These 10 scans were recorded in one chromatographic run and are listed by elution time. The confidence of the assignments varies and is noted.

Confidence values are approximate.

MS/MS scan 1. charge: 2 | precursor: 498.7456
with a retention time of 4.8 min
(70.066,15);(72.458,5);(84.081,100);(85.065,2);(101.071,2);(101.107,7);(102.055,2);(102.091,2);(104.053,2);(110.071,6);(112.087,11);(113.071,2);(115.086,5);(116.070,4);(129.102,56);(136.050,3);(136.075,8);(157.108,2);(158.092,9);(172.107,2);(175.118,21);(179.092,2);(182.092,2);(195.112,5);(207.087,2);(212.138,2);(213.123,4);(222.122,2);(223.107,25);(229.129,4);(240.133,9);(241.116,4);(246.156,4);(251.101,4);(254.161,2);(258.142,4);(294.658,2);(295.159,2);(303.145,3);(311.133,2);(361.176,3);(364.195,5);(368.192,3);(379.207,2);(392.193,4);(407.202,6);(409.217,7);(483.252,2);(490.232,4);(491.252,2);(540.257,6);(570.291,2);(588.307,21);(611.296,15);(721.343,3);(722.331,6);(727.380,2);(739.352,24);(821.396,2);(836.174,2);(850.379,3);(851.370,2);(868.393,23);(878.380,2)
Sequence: KEQAMYAR (probable, 90%)
Elemental formula: C42H69N13O13S | Bond coverage: 7 of 7 | Organism: Nitrospira moscoviensis | Order not fixed by the main ion series: none
Matched peaks:
(70.066,15) "?";(72.458,5) "?";(84.081,100) "immonium K-NH3";(85.065,2) "?";(101.071,2) "immonium Q";(101.107,7) "a1";(102.055,2) "immonium E";(102.091,2) "?";(104.053,2) "immonium M";(110.071,6) "?";(112.087,11) "immonium R-NH3";(113.071,2) "?";(115.086,5) "?";(116.070,4) "?";(129.102,56) "?";(136.050,3) "?";(136.075,8) "immonium Y";(157.108,2) "y1-H2O";(158.092,9) "y1-NH3";(172.107,2) "?";(175.118,21) "y1";(179.092,2) "?";(182.092,2) "?";(195.112,5) "?";(207.087,2) "?";(212.138,2) "?";(213.123,4) "?";(222.122,2) "?";(223.107,25) "?";(229.129,4) "y2-NH3";(240.133,9) "b2-H2O";(241.116,4) "b2-NH3";(246.156,4) "y2";(251.101,4) "?";(254.161,2) "?";(258.142,4) "b2";(294.658,2) "?";(295.159,2) "?";(303.145,3) "?";(311.133,2) "?";(361.176,3) "?";(364.195,5) "?";(368.192,3) "b3-H2O";(379.207,2) "?";(392.193,4) "y3-NH3";(407.202,6) "?";(409.217,7) "y3";(483.252,2) "?";(490.232,4) "parent-NH3²⁺";(491.252,2) "?";(540.257,6) "y4";(570.291,2) "?";(588.307,21) "?";(611.296,15) "y5";(721.343,3) "?";(722.331,6) "y6-NH3";(727.380,2) "?";(739.352,24) "y6";(821.396,2) "?";(836.174,2) "?";(850.379,3) "y7-H2O";(851.370,2) "y7-NH3";(868.393,23) "y7";(878.380,2) "?"

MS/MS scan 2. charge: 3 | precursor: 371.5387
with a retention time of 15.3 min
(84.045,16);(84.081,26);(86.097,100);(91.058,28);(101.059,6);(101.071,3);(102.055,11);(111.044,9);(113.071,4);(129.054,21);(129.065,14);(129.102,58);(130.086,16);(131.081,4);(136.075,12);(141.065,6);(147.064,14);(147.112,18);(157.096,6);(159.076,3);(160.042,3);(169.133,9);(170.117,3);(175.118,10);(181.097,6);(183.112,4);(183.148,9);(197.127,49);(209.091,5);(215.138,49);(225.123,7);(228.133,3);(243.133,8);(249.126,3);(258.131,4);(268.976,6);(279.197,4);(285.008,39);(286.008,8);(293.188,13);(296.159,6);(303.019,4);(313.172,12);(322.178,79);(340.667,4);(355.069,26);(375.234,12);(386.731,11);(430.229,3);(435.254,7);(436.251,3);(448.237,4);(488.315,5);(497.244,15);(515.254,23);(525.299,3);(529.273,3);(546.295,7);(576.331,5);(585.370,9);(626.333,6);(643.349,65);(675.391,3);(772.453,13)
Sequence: ELAGVPARGDK (probable, 90%)
Elemental formula: C47H81N15O16 | Bond coverage: 4 of 10 | Organism: Nitrospira moscoviensis | Order not fixed by the main ion series: E1-L2, A3-V5, A7-D10
Matched peaks:
(84.045,16) "immonium E-H2O";(84.081,26) "immonium K-NH3";(86.097,100) "immonium L/I";(91.058,28) "?";(101.059,6) "?";(101.071,3) "int(AG-CO)";(102.055,11) "a1";(111.044,9) "?";(113.071,4) "?";(129.054,21) "?";(129.065,14) "int(AG)";(129.102,58) "y1-H2O";(130.086,16) "y1-NH3";(131.081,4) "?";(136.075,12) "?";(141.065,6) "?";(147.064,14) "?";(147.112,18) "y1";(157.096,6) "int(GV)";(159.076,3) "?";(160.042,3) "?";(169.133,9) "int(VP-CO)";(170.117,3) "?";(175.118,10) "?";(181.097,6) "?";(183.112,4) "?";(183.148,9) "?";(197.127,49) "int(VP)";(209.091,5) "?";(215.138,49) "a2";(225.123,7) "b2-H2O";(228.133,3) "int(AGV)";(243.133,8) "b2";(249.126,3) "?";(258.131,4) "?";(268.976,6) "?";(279.197,4) "?";(285.008,39) "?";(286.008,8) "?";(293.188,13) "?";(296.159,6) "b3-H2O";(303.019,4) "?";(313.172,12) "y6-H2O²⁺";(322.178,79) "y6²⁺";(340.667,4) "?";(355.069,26) "?";(375.234,12) "?";(386.731,11) "?";(430.229,3) "?";(435.254,7) "?";(436.251,3) "?";(448.237,4) "?";(488.315,5) "?";(497.244,15) "int(PARGD)";(515.254,23) "?";(525.299,3) "?";(529.273,3) "y5-NH3";(546.295,7) "y5";(576.331,5) "?";(585.370,9) "?";(626.333,6) "?";(643.349,65) "y6";(675.391,3) "?";(772.453,13) "?"

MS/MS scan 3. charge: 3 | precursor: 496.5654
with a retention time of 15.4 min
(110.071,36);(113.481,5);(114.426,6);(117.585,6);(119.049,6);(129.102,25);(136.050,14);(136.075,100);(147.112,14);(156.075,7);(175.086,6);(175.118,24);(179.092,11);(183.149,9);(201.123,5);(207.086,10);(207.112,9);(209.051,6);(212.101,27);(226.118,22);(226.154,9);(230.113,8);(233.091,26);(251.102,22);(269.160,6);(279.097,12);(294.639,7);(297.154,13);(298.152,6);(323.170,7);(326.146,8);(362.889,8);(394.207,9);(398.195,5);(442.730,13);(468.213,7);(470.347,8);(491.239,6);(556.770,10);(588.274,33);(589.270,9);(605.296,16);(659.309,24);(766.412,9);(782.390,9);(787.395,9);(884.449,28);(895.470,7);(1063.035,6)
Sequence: YDPNNPKAPNSDR (secure, 99%)
Elemental formula: C62H94N20O23 | Bond coverage: 7 of 12 | Organism: Nitrospira moscoviensis | Order not fixed by the main ion series: Y1-D2, P9-D12
Matched peaks:
(110.071,36) "?";(113.481,5) "?";(114.426,6) "?";(117.585,6) "?";(119.049,6) "?";(129.102,25) "?";(136.050,14) "?";(136.075,100) "immonium Y";(147.112,14) "?";(156.075,7) "?";(175.086,6) "?";(175.118,24) "y1";(179.092,11) "?";(183.149,9) "?";(201.123,5) "?";(207.086,10) "?";(207.112,9) "?";(209.051,6) "?";(212.101,27) "int(PN)";(226.118,22) "?";(226.154,9) "int(PK)";(230.113,8) "?";(233.091,26) "?";(251.102,22) "a2";(269.160,6) "?";(279.097,12) "b2";(294.639,7) "y5²⁺";(297.154,13) "?";(298.152,6) "?";(323.170,7) "?";(326.146,8) "int(PNN)";(362.889,8) "?";(394.207,9) "y7²⁺";(398.195,5) "?";(442.730,13) "y8²⁺";(468.213,7) "?";(470.347,8) "?";(491.239,6) "y9-NH3²⁺";(556.770,10) "y10²⁺";(588.274,33) "y5";(589.270,9) "?";(605.296,16) "y11²⁺";(659.309,24) "y6";(766.412,9) "?";(782.390,9) "?";(787.395,9) "y7";(884.449,28) "y8";(895.470,7) "?";(1063.035,6) "?"

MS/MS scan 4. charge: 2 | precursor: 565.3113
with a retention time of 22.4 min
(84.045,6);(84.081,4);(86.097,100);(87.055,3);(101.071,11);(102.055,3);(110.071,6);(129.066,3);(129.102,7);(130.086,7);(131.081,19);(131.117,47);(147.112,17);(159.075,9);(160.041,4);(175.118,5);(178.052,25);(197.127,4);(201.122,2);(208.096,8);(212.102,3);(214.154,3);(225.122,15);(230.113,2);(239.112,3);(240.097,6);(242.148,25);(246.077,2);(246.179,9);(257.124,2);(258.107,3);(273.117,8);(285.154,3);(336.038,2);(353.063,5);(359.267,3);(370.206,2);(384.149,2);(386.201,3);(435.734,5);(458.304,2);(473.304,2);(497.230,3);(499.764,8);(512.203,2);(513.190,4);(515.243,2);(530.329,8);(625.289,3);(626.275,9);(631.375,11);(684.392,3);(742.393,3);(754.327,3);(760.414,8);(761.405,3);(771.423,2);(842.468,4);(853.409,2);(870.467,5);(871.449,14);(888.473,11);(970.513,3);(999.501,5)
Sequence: LQQETGNLVK (secure, 99%)
Elemental formula: C48H84N14O17 | Bond coverage: 8 of 9 | Organism: Nitrospira moscoviensis | Order not fixed by the main ion series: L1-Q2
Matched peaks:
(84.045,6) "immonium E-H2O";(84.081,4) "immonium K-NH3";(86.097,100) "immonium L/I";(87.055,3) "immonium N";(101.071,11) "immonium Q";(102.055,3) "immonium E";(110.071,6) "?";(129.066,3) "?";(129.102,7) "y1-H2O";(130.086,7) "y1-NH3";(131.081,19) "int(TG-CO)";(131.117,47) "?";(147.112,17) "y1";(159.075,9) "int(TG)";(160.041,4) "?";(175.118,5) "?";(178.052,25) "?";(197.127,4) "?";(201.122,2) "?";(208.096,8) "?";(212.102,3) "?";(214.154,3) "a2";(225.122,15) "b2-NH3";(230.113,2) "int(QE-CO)";(239.112,3) "?";(240.097,6) "int(QE-H2O)";(242.148,25) "b2";(246.077,2) "?";(246.179,9) "y2";(257.124,2) "int(QQ)";(258.107,3) "int(QE)";(273.117,8) "int(TGN)";(285.154,3) "int(GNL)";(336.038,2) "?";(353.063,5) "?";(359.267,3) "y3";(370.206,2) "b3";(384.149,2) "?";(386.201,3) "int(TGNL)";(435.734,5) "y8-H2O²⁺";(458.304,2) "?";(473.304,2) "y4";(497.230,3) "?";(499.764,8) "y9-H2O²⁺";(512.203,2) "?";(513.190,4) "?";(515.243,2) "?";(530.329,8) "y5";(625.289,3) "?";(626.275,9) "?";(631.375,11) "y6";(684.392,3) "?";(742.393,3) "?";(754.327,3) "b7-NH3";(760.414,8) "y7";(761.405,3) "?";(771.423,2) "?";(842.468,4) "?";(853.409,2) "?";(870.467,5) "y8-H2O";(871.449,14) "y8-NH3";(888.473,11) "y8";(970.513,3) "?";(999.501,5) "y9-NH3"

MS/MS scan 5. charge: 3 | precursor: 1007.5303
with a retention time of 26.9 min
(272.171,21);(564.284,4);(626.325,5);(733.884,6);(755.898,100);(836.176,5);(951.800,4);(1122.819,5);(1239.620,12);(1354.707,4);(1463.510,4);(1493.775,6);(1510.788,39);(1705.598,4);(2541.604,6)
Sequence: VLEDTVLKPEETRVETFTFPTPKDTK (uncertain, 45%); or VSADVLAQVRHDLELLDIAGNPFSRER (outside chance, 10%)
Another sequence also explains some of the peaks.
Matched peaks (top candidate):
(272.171,21) "?";(564.284,4) "?";(626.325,5) "?";(733.884,6) "?";(755.898,100) "b13²⁺";(836.176,5) "?";(951.800,4) "?";(1122.819,5) "?";(1239.620,12) "?";(1354.707,4) "b12";(1463.510,4) "?";(1493.775,6) "b13-NH3";(1510.788,39) "b13";(1705.598,4) "?";(2541.604,6) "?"

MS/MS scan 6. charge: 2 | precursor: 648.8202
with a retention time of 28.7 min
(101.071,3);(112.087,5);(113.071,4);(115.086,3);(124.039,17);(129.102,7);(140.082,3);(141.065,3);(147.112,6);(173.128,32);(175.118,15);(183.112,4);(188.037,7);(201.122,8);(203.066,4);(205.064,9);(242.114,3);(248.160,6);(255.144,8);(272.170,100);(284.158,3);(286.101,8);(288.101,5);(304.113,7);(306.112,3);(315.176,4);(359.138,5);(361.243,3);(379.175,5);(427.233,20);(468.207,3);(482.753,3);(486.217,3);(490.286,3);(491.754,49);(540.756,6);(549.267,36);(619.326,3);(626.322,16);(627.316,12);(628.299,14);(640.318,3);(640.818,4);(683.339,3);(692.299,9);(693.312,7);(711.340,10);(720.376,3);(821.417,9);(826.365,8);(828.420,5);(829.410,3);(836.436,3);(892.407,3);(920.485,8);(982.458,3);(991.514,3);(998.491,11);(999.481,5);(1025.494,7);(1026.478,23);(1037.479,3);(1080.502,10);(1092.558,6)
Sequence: GM(ox)TAVTTEELTK (probable, 90%)
Elemental formula: C53H93N13O22S | Bond coverage: 10 of 11 | Organism: Nitrospira moscoviensis | Order not fixed by the main ion series: G1-M2
Matched peaks:
(101.071,3) "?";(112.087,5) "?";(113.071,4) "?";(115.086,3) "?";(124.039,17) "?";(129.102,7) "y1-H2O";(140.082,3) "?";(141.065,3) "b2-CH4SO";(147.112,6) "y1";(173.128,32) "?";(175.118,15) "?";(183.112,4) "?";(188.037,7) "?";(201.122,8) "?";(203.066,4) "?";(205.064,9) "b2";(242.114,3) "b3-CH4SO";(248.160,6) "y2";(255.144,8) "?";(272.170,100) "?";(284.158,3) "?";(286.101,8) "?";(288.101,5) "b3-H2O";(304.113,7) "?";(306.112,3) "b3";(315.176,4) "?";(359.138,5) "b4-H2O";(361.243,3) "y3";(379.175,5) "?";(427.233,20) "?";(468.207,3) "?";(482.753,3) "?";(486.217,3) "?";(490.286,3) "y4";(491.754,49) "?";(540.756,6) "?";(549.267,36) "?";(619.326,3) "y5";(626.322,16) "?";(627.316,12) "?";(628.299,14) "?";(640.318,3) "?";(640.818,4) "?";(683.339,3) "?";(692.299,9) "?";(693.312,7) "?";(711.340,10) "?";(720.376,3) "y6";(821.417,9) "y7";(826.365,8) "?";(828.420,5) "?";(829.410,3) "?";(836.436,3) "?";(892.407,3) "?";(920.485,8) "y8";(982.458,3) "?";(991.514,3) "?";(998.491,11) "?";(999.481,5) "?";(1025.494,7) "?";(1026.478,23) "?";(1037.479,3) "?";(1080.502,10) "?";(1092.558,6) "?"

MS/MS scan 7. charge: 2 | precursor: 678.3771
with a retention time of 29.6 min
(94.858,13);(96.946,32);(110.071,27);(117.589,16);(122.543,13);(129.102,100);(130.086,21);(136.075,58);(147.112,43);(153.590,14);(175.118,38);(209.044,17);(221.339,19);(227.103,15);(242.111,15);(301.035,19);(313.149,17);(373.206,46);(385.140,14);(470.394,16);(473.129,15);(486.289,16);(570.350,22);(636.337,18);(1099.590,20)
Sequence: KQGVLAASDLPEK (probable, 90%)
Elemental formula: C59H102N16O20 | Bond coverage: 4 of 12 | Organism: Nitrospira moscoviensis | Order not fixed by the main ion series: K1-Q2, G3-D9, P11-E12
Matched peaks:
(94.858,13) "?";(96.946,32) "?";(110.071,27) "?";(117.589,16) "?";(122.543,13) "?";(129.102,100) "y1-H2O";(130.086,21) "y1-NH3";(136.075,58) "?";(147.112,43) "y1";(153.590,14) "?";(175.118,38) "?";(209.044,17) "?";(221.339,19) "?";(227.103,15) "?";(242.111,15) "?";(301.035,19) "?";(313.149,17) "?";(373.206,46) "y3";(385.140,14) "?";(470.394,16) "?";(473.129,15) "?";(486.289,16) "y4";(570.350,22) "?";(636.337,18) "?";(1099.590,20) "y11"

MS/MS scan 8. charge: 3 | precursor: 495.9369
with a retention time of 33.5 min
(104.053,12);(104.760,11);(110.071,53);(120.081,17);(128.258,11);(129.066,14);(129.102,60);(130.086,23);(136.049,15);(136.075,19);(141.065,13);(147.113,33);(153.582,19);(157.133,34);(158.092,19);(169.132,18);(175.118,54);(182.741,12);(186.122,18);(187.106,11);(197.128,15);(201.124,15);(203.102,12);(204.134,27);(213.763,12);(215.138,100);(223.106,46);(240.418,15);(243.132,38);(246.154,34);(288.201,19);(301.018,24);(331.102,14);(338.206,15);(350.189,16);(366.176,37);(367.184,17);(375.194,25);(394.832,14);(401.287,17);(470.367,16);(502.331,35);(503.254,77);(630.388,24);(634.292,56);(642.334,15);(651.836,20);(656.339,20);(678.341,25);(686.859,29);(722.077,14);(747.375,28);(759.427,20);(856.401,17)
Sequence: LAERGEAEQTLLR (secure, 99%)
Elemental formula: C62H108N20O22 | Bond coverage: 8 of 12 | Organism: Nitrospira moscoviensis | Order not fixed by the main ion series: A2-E6
Matched peaks:
(104.053,12) "?";(104.760,11) "?";(110.071,53) "?";(120.081,17) "?";(128.258,11) "?";(129.066,14) "?";(129.102,60) "?";(130.086,23) "?";(136.049,15) "?";(136.075,19) "?";(141.065,13) "?";(147.113,33) "?";(153.582,19) "?";(157.133,34) "a2";(158.092,19) "y1-NH3";(169.132,18) "?";(175.118,54) "y1";(182.741,12) "?";(186.122,18) "?";(187.106,11) "?";(197.128,15) "?";(201.124,15) "?";(203.102,12) "?";(204.134,27) "?";(213.763,12) "?";(215.138,100) "?";(223.106,46) "?";(240.418,15) "?";(243.132,38) "?";(246.154,34) "?";(288.201,19) "y2";(301.018,24) "?";(331.102,14) "?";(338.206,15) "?";(350.189,16) "?";(366.176,37) "?";(367.184,17) "?";(375.194,25) "?";(394.832,14) "?";(401.287,17) "y3";(470.367,16) "?";(502.331,35) "y4";(503.254,77) "?";(630.388,24) "y5";(634.292,56) "?";(642.334,15) "y11-H2O²⁺";(651.836,20) "?";(656.339,20) "b6";(678.341,25) "y12-NH3²⁺";(686.859,29) "y12²⁺";(722.077,14) "?";(747.375,28) "?";(759.427,20) "y6";(856.401,17) "b8"

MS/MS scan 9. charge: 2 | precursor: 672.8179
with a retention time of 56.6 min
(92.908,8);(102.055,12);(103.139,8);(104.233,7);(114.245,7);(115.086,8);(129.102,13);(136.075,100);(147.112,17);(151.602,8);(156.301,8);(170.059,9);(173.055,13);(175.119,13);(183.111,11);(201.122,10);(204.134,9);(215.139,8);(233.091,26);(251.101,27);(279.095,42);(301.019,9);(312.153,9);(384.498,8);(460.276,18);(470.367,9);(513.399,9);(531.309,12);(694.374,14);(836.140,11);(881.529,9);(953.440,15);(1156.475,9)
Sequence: YDLGSDYALAEK (secure, 99%)
Elemental formula: C60H89N13O22 | Bond coverage: 6 of 11 | Organism: Nitrospira moscoviensis | Order not fixed by the main ion series: Y1-D2, G4-D6, L9-E11
Matched peaks:
(92.908,8) "?";(102.055,12) "immonium E";(103.139,8) "?";(104.233,7) "?";(114.245,7) "?";(115.086,8) "?";(129.102,13) "y1-H2O";(136.075,100) "immonium Y";(147.112,17) "y1";(151.602,8) "?";(156.301,8) "?";(170.059,9) "?";(173.055,13) "?";(175.119,13) "?";(183.111,11) "?";(201.122,10) "?";(204.134,9) "?";(215.139,8) "?";(233.091,26) "?";(251.101,27) "a2";(279.095,42) "b2";(301.019,9) "?";(312.153,9) "?";(384.498,8) "?";(460.276,18) "y4";(470.367,9) "?";(513.399,9) "?";(531.309,12) "y5";(694.374,14) "y6";(836.140,11) "?";(881.529,9) "?";(953.440,15) "y9";(1156.475,9) "?"

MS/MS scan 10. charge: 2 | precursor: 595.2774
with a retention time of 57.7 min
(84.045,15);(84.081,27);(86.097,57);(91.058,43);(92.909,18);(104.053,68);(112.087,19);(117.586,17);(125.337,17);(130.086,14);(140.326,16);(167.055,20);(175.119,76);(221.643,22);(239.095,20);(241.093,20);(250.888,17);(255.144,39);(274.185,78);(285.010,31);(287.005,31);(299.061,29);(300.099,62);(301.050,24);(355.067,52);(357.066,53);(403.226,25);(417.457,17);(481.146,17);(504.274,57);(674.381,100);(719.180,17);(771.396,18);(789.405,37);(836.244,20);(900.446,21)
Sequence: (pyro)-QGMTDGLTEVR (secure, 99%)
Elemental formula: C48H80N14O19S | Bond coverage: 7 of 10 | Organism: Nitrospira moscoviensis | Order not fixed by the main ion series: Q1-M3, G6-L7
Matched peaks:
(84.045,15) "a1";(84.081,27) "?";(86.097,57) "immonium L/I";(91.058,43) "?";(92.909,18) "?";(104.053,68) "immonium M";(112.087,19) "immonium R-NH3";(117.586,17) "?";(125.337,17) "?";(130.086,14) "?";(140.326,16) "?";(167.055,20) "?";(175.119,76) "y1";(221.643,22) "?";(239.095,20) "?";(241.093,20) "?";(250.888,17) "?";(255.144,39) "?";(274.185,78) "y2";(285.010,31) "?";(287.005,31) "?";(299.061,29) "?";(300.099,62) "b3";(301.050,24) "?";(355.067,52) "?";(357.066,53) "?";(403.226,25) "y3";(417.457,17) "?";(481.146,17) "?";(504.274,57) "y4";(674.381,100) "y6";(719.180,17) "?";(771.396,18) "y7-H2O";(789.405,37) "y7";(836.244,20) "?";(900.446,21) "?"

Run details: The specimen is from Nitrospira moscoviensis. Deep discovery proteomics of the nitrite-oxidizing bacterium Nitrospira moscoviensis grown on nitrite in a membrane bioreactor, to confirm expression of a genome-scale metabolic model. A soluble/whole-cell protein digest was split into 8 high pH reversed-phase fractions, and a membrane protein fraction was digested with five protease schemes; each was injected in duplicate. Soluble proteins: bead/sonication lysis, TCA precipitation, urea, DTT/IAM, trypsin, high pH RP fractionation (8 fractions). Membranes: French press, ultracentrifugation, DDM solubilisation, LysC/trypsin/chymotrypsin digests, Oasis HLB. Nano-LC DDA on Q Exactive Plus, duplicate injections. Recorded for this sample: run type: fraction series; strain: M-1; genome: NZ_CP011801.1; material: cells; medium: NOB mineral salts medium with nitrite; setting: membrane bioreactor, steady state; extract: soluble protein fraction, high pH reversed-phase fractionated; fraction: high pH fraction 2. The proteins had been digested by trypsin.